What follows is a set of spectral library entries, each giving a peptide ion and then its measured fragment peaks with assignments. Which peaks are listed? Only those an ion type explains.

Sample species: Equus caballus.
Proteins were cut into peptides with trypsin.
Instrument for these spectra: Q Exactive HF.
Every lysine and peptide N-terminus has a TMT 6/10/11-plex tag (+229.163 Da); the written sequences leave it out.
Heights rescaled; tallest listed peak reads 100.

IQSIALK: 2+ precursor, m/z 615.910
888.572|9.9 = y6
760.512|7.6 = y5
742.465|10.6 = b5
671.429|7.6 = b4
560.396|12.9 = y3
558.345|11.6 = b3
489.360|8.8 = y2
471.313|9.7 = b2
376.275|26.7 = y1
343.254|21.2 = b1
315.259|15.1 = a1
230.170|100.0 = tag ion
Conf.: 0.99

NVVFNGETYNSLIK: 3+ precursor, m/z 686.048
1090.573|11.6 = b8
1072.562|12.9 = b8-18
989.525|21.8 = b7
860.485|15.7 = b6
803.518|14.7 = y5
803.460|17.8 = b5
786.491|6.9 = y5-17
689.475|23.1 = y4
689.418|29.2 = b4
602.443|20.3 = y3
542.349|70.1 = b3
489.359|73.2 = y2
443.281|39.6 = b2
415.286|12.6 = a2
376.275|95.5 = y1
344.213|15.1 = b1
262.118|7.4 = internal-FN
230.170|100.0 = tag ion
202.082|7.3 = internal-NS
136.076|62.1 = imm Y
120.081|28.2 = imm F
Conf.: 0.99

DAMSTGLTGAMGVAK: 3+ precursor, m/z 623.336
1134.566|9.6 = b10
1063.528|9.0 = b9
905.459|21.8 = b7
877.465|8.6 = a7
862.501|5.8 = y7
792.375|82.5 = b6
774.365|10.8 = b6-18
735.354|17.4 = b5
734.443|23.0 = y5
717.343|6.8 = b5-18
634.306|17.6 = b4
616.297|5.6 = b4-18
603.402|83.7 = y4
547.275|24.0 = b3
546.381|23.2 = y3
447.312|100.0 = y2
416.234|15.3 = b2
376.275|51.2 = y1
359.175|6.1 = internal-AMGV
345.197|7.3 = b1
272.160|4.7 = internal-TGL
254.150|12.9 = internal-TGL-18
230.170|42.2 = tag ion
230.113|8.8 = internal-TGA
189.069|7.0 = internal-MG
159.076|14.4 = internal-TG
141.066|4.5 = internal-TG-18
Conf.: 0.99

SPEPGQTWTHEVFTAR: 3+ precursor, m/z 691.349
1146.566|6.0 = y9
960.488|13.8 = y8
859.441|16.3 = y7
825.431|8.9 = b6
722.383|17.9 = y6
697.375|7.9 = b5
593.340|11.8 = y5
543.298|37.8 = b3
515.303|6.2 = a3
494.272|5.2 = y4
317.202|10.3 = b1
283.140|7.2 = internal-PGQ
239.114|9.4 = internal-TH
230.170|34.8 = tag ion
227.103|6.6 = internal-PE
175.119|30.8 = y1
159.092|22.4 = imm W
110.072|100.0 = imm H
Conf.: 0.99

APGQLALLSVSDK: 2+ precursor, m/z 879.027
1456.857|19.7 = y12
1381.790|4.7 = b12
1174.724|6.0 = y9
1161.719|3.3 = b10-18
1080.660|4.8 = b9
1061.640|13.7 = y8
993.629|8.7 = b8
990.603|12.3 = y7
767.461|14.0 = b6
764.434|25.5 = y5
696.424|11.5 = b5
677.403|9.3 = y4
668.429|3.6 = a5
583.340|15.3 = b4
580.345|10.5 = internal-PGQLAL
578.334|19.6 = y3
555.345|5.5 = a4
491.302|8.0 = y2
467.261|11.8 = internal-PGQLA
455.281|3.5 = b3
439.266|3.7 = y6(2+)
396.224|8.2 = internal-PGQL
376.275|53.3 = y1
301.207|59.2 = b1
283.140|20.2 = internal-PGQ
273.212|36.3 = a1
230.170|100.0 = tag ion
Conf.: 0.99